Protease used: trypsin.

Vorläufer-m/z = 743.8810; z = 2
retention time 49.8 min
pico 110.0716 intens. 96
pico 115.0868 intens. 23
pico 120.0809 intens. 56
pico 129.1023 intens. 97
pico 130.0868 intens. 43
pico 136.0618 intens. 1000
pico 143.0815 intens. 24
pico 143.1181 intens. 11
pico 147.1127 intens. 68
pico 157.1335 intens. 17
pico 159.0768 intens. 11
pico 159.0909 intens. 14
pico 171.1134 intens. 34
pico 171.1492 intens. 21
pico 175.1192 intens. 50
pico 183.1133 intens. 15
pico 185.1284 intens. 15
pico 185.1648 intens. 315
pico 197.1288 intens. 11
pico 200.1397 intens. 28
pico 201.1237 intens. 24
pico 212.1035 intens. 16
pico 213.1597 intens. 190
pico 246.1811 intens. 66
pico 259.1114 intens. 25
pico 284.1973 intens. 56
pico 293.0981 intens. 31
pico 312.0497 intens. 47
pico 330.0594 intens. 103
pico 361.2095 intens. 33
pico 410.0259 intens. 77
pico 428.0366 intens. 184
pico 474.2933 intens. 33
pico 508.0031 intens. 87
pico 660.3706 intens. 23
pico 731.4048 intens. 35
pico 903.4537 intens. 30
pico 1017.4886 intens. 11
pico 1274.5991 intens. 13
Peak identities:
147.1127,y1 +K
246.1811,y2 +V
361.2095,y3 +D
474.2933,y4 +L
660.3706,y5 +W
731.4048,y6 +A
903.4537,y8 +GD
1017.4886,y9 +N
1274.5991,y12 +AAD
213.1597,b2 +IV
284.1973,b3 +A
129.1023,y1-H2O
130.0868,y1-NH3
185.1648,a2
159.0909,imm(W)
Hits:
  IVAADNGDAWLDVK: 0.99
PTMs: none | Theoretical neutral mass: 1485.7464 Da | Precursor error: +0.7 ppm | Explained intensity: 34% | Cleavages seen: 10 of 13 | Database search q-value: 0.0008 | Neutral mass: 1485.747 Da | Stretches of unproven order: I1-V2, A4-D5, G7-D8